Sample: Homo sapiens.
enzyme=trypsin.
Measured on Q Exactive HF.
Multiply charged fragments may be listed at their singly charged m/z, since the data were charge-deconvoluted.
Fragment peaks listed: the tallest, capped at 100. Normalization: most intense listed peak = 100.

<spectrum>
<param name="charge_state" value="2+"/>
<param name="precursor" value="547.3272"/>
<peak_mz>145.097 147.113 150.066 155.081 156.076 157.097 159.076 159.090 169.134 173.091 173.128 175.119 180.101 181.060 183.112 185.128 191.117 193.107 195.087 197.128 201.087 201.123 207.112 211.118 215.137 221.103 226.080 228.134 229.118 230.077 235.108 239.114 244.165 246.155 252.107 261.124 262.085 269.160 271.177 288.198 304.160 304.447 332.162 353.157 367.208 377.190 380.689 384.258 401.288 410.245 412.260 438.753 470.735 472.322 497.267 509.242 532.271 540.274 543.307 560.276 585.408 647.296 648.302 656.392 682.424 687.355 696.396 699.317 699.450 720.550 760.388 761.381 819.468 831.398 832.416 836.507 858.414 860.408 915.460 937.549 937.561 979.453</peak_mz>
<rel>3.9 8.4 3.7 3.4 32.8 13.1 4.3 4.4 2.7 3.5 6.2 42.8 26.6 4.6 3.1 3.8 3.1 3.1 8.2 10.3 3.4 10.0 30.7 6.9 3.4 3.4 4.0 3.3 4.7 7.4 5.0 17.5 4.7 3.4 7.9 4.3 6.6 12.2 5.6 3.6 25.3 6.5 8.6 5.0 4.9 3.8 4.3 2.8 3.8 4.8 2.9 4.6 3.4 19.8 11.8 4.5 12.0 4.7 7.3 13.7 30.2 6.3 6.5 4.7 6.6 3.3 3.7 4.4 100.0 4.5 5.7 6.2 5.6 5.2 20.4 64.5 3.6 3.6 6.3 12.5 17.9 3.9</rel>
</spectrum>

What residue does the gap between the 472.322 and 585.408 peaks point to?
A difference of 113.086 is observed; it matches leucine or isoleucine (L/I), residue mass 113.084.

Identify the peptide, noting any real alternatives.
{"GVTHNIALLR": "high"}

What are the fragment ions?
y(1) (175.119) | y(2) (288.198) | y(3) (401.288) | y(4) (472.322) | y(5) (585.408) | y(6) (699.450) | y(7) (836.507) | y(8) (937.561) | b(2) (157.097) | b(5) (509.242) | y(2)-NH3 (271.177) | y(3)-NH3 (384.258) | y(6)-NH3 (682.424) | y(7)-NH3^2 (410.245) | b(4)-H2O (377.190) | internal-VT-CO (173.128) | internal-VT-H2O (183.112) | internal-IA (185.128) | internal-VT (201.123) | internal-TH-CO (211.118) | internal-TH-H2O (221.103) | internal-NI (228.134) | internal-TH (239.114) | internal-HN (252.107) | internal-THN (353.157)

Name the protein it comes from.
Propionyl-CoA carboxylase alpha chain, mitochondrial (PCCA, P05165), residues 477 to 486.

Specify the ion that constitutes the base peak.
At m/z 699.450: y(6), corresponding to the last 6 residues (NIALLR), charge 1+.

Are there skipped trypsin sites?
None were missed.

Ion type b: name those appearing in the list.
b2 and b5.